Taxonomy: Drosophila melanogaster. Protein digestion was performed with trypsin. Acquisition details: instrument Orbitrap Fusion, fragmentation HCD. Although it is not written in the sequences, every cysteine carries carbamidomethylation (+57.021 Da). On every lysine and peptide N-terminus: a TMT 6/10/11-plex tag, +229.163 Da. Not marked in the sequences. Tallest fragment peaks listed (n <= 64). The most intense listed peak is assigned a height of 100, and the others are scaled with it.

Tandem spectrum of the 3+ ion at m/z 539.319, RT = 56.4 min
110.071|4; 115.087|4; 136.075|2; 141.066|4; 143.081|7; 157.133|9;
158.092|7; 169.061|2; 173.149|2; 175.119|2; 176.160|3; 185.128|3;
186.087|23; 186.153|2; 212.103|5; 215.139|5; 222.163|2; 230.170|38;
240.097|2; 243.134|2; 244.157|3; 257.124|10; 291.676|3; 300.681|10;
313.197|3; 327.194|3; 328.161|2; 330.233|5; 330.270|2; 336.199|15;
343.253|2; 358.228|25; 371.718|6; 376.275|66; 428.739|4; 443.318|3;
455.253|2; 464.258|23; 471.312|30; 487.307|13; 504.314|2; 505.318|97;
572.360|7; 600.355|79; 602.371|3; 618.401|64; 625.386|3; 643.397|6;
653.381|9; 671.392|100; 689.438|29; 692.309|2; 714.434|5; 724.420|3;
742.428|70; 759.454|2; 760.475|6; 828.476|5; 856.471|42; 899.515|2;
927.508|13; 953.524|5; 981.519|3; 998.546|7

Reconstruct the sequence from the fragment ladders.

Precursor (3+) at m/z 539.319: neutral mass 1614.935 Da.

Series: y; read from: C-terminus; start: water plus a proton (19.018):
y1 376.275: +357.257 = K(+229.16)
y2 505.318: +129.043 = E
y3 618.401: +113.083 = L/I
y4 689.438: +71.037 = A
y5 760.475: +71.037 = A
MH+ - last y ion: 855.47 = an open gap

We read the b series from the N-terminus, starting from a proton (1.007):
b1 358.228: +357.221 = Q with the terminal +229.16
b2 471.312: +113.084 = L/I
b3 600.355: +129.043 = E
b4 671.392: +71.037 = A
b5 742.428: +71.036 = A
b6 856.471: +114.043 = N
b7 927.508: +71.037 = A
b8 998.546: +71.038 = A
How far from the last b ion to MH+ minus water? 599.39 = an open gap

Answer: the peptide is QLEAANAALEK, with calculated mass 1614.935 Da. The mass differences alone cannot distinguish L from I.

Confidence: confident, 99%
Explained peaks:
  115.087 AA-CO internal
  143.081 AA internal
  157.133 AL-CO internal
  158.092 AN-CO internal
  185.128 AL internal
  186.087 AN internal
  215.139 LE-CO internal
  230.170 intact tag
  243.134 LE internal
  244.157 y2-H2O(2+)
  257.124 AAN internal
  328.161 AANA internal
  330.233 a1
  358.228 b1
  376.275 y1
  443.318 a2
  471.312 b2
  487.307 y2-H2O
  505.318 y2
  572.360 a3
  600.355 b3
  618.401 y3
  643.397 a4
  653.381 b4-H2O
  671.392 b4
  689.438 y4
  714.434 a5
  724.420 b5-H2O
  742.428 b5
  760.475 y5
  828.476 a6
  856.471 b6
  899.515 a7
  927.508 b7
  981.519 b8-NH3
  998.546 b8